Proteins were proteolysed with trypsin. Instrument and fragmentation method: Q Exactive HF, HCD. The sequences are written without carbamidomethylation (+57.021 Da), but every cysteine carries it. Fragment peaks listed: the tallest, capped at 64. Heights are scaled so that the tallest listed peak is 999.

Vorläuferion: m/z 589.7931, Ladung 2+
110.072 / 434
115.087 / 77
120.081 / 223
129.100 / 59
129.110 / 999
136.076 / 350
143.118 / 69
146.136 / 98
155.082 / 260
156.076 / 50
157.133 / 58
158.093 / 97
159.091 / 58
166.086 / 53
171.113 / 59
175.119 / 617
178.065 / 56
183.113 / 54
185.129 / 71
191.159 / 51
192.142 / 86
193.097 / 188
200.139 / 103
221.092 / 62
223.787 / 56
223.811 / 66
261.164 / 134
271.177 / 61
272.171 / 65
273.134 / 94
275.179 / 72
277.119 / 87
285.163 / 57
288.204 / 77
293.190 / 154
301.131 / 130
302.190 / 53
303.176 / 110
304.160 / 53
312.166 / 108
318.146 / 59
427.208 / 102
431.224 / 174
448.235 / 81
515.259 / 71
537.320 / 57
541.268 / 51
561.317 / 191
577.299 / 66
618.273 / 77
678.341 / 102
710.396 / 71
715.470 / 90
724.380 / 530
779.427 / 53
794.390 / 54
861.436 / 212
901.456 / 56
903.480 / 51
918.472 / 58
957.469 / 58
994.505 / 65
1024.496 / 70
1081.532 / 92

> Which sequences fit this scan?
PGYHYICLR
Match confidence: 0.99

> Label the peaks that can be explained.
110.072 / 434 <imm. H>
115.087 / 77 <?>
120.081 / 223 <?>
129.100 / 59 <?>
129.110 / 999 <?>
136.076 / 350 <imm. Y>
143.118 / 69 <?>
146.136 / 98 <?>
155.082 / 260 <b2>
156.076 / 50 <?>
157.133 / 58 <?>
158.093 / 97 <y1-17>
159.091 / 58 <?>
166.086 / 53 <?>
171.113 / 59 <?>
175.119 / 617 <y1>
178.065 / 56 <?>
183.113 / 54 <?>
185.129 / 71 <?>
191.159 / 51 <?>
192.142 / 86 <?>
193.097 / 188 <internal GY-28>
200.139 / 103 <?>
221.092 / 62 <internal GY>
223.787 / 56 <?>
223.811 / 66 <?>
261.164 / 134 <?>
271.177 / 61 <y2-17>
272.171 / 65 <?>
273.134 / 94 <internal YH-28>
275.179 / 72 <?>
277.119 / 87 <?>
285.163 / 57 <?>
288.204 / 77 <y2>
293.190 / 154 <?>
301.131 / 130 <internal YH>
302.190 / 53 <?>
303.176 / 110 <?>
304.160 / 53 <?>
312.166 / 108 <?>
318.146 / 59 <b3>
427.208 / 102 <?>
431.224 / 174 <y6(2+)>
448.235 / 81 <y3>
515.259 / 71 <?>
537.320 / 57 <?>
541.268 / 51 <y8(2+)>
561.317 / 191 <y4>
577.299 / 66 <?>
618.273 / 77 <b5>
678.341 / 102 <?>
710.396 / 71 <?>
715.470 / 90 <?>
724.380 / 530 <y5>
779.427 / 53 <?>
794.390 / 54 <?>
861.436 / 212 <y6>
901.456 / 56 <?>
903.480 / 51 <?>
918.472 / 58 <?>
957.469 / 58 <?>
994.505 / 65 <?>
1024.496 / 70 <y7>
1081.532 / 92 <y8>